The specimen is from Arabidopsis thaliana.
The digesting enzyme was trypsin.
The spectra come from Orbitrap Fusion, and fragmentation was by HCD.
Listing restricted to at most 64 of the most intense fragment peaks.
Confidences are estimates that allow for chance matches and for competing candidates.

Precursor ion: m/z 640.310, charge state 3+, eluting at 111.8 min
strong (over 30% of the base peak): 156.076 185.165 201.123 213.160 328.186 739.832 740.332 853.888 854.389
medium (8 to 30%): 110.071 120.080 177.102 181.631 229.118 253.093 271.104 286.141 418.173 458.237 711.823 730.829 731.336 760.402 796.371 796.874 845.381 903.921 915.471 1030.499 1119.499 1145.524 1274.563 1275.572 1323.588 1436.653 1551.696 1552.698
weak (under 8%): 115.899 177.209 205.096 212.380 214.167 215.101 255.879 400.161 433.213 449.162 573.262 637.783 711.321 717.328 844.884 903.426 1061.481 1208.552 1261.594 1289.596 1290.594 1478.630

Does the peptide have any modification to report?
No, nothing to report.

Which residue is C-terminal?
Histidine, i.e. H.

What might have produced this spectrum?
1. LVDLGFEDDIREVFDH	secure

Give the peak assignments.
a2 185.165; y1 156.076; y12++ M+1 740.332; y14++ M+1 854.389; b3 328.186; y12++ 739.832; b2 213.160; internal-DL-CO 201.123; y14++ 853.888; y2 271.104; H immonium 110.071; y3 418.173; y13++ M+1 796.874; internal-DLG 286.141; y7++ 458.237; y14-NH3++ 845.381; y11++ M+1 711.823; F immonium 120.080; internal-DL 229.118; y7 915.471; y9 1145.524; y10 M+1 1275.572; y15++ M+1 903.921; internal-GF-CO 177.102; y10 1274.563; y13++ 796.371; y12-H2O++ M+1 731.336; y8 1030.499; y2-H2O 253.093; y12-H2O++ 730.829; y11++ 711.321; y14-H2O++ 844.884; y10++ 637.783; y3-H2O 400.161; y15++ 903.426; y9++ 573.262; internal-GF 205.096; internal-VD 215.101

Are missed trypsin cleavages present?
The enzyme failed to cut after R11, giving a count of 1.

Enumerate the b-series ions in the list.
b2 and b3.

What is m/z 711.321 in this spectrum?
The ion at m/z 711.321 is y11++, corresponding to the last 11 residues (FEDDIREVFDH), charge 2+.

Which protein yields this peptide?
DEAD-box ATP-dependent RNA helicase 35 (RH35, Q9LU46), residues 314 to 329.